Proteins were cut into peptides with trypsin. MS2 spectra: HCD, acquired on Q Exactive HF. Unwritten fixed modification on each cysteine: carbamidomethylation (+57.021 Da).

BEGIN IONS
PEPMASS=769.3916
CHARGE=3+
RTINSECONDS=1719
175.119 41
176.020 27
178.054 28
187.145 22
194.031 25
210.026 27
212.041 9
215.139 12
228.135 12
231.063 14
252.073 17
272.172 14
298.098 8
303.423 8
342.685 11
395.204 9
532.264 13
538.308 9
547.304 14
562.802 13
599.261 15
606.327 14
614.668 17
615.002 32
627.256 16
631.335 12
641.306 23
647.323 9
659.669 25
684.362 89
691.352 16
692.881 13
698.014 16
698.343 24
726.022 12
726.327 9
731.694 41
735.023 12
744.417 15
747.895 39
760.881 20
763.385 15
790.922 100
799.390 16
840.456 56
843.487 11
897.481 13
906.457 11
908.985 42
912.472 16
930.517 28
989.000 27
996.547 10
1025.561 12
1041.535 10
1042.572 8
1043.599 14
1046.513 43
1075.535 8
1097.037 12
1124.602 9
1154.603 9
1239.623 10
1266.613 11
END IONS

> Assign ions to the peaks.
175.119 y1 +R
547.304 y4 +CVL
684.362 y5 +H
342.685 y5^2
799.390 y6 +D
912.472 y7 +L
1025.561 y8 +I
1154.603 y9 +E
790.922 y13^2
840.456 y14^2 +V
908.985 y15^2 +H
989.000 y16^2 +C
659.669 y16^3
1046.513 y17^2 +D
698.014 y17^3
1097.037 y18^2 +T
731.694 y18^3
215.139 b2 +LT
627.256 b5 +DCH
726.327 b6 +V
641.306 b11^2
187.145 a2
599.261 a5
763.385 prec-H2O^3
298.098 int(CH)
698.343 y17^3 13C

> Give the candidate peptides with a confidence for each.
LTDCHVGNRVEILDHCVLR, probability 99%